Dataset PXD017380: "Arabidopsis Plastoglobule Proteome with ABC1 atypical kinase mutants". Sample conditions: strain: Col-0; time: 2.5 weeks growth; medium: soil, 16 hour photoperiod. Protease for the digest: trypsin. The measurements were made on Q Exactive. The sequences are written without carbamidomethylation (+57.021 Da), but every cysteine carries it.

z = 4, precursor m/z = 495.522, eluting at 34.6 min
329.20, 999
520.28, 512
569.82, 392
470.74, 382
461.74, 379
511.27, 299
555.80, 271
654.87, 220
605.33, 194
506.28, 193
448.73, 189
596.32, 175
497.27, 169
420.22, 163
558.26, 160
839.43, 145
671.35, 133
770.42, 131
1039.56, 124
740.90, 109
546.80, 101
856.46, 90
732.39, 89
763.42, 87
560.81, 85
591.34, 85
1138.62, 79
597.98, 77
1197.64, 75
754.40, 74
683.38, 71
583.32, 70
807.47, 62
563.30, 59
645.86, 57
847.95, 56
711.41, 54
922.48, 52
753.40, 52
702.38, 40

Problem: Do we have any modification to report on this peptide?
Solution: No modifications to list.

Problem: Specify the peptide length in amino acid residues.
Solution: Number of residues: 17.

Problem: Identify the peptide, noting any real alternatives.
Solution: GLPWYRVHTVVLNDPGR
Estimated probability: 99%
Close rivals: none

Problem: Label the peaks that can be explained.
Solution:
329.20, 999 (y3)
520.28, 512 (none)
569.82, 392 (none)
470.74, 382 (none)
461.74, 379 (none)
511.27, 299 (none)
555.80, 271 (b9++)
654.87, 220 (b11++)
605.33, 194 (b10++)
506.28, 193 (none)
448.73, 189 (none)
596.32, 175 (b10-H2O++)
497.27, 169 (none)
420.22, 163 (none)
558.26, 160 (y5)
839.43, 145 (int(PWYRVH))
671.35, 133 (y6)
770.42, 131 (y7)
1039.56, 124 (none)
740.90, 109 (none)
546.80, 101 (b9-H2O++)
856.46, 90 (y14++)
732.39, 89 (none)
763.42, 87 (y13++)
560.81, 85 (none)
591.34, 85 (none)
1138.62, 79 (none)
597.98, 77 (none)
1197.64, 75 (none)
754.40, 74 (none)
683.38, 71 (none)
583.32, 70 (b15+++)
807.47, 62 (none)
563.30, 59 (none)
645.86, 57 (b11-H2O++)
847.95, 56 (y14-NH3++)
711.41, 54 (b12++)
922.48, 52 (none)
753.40, 52 (y7-NH3)
702.38, 40 (int(PWYRV))

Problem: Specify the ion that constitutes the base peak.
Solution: The ion observed at m/z 329.20 is y3. It represents the last 3 residues (PGR), charge 1+.

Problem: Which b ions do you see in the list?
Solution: b9, b10, b11, b12 and b15.

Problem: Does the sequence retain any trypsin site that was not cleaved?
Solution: Missed sites: 1, after R6.

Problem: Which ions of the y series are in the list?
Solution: y3, y5, y6, y7, y13 and y14.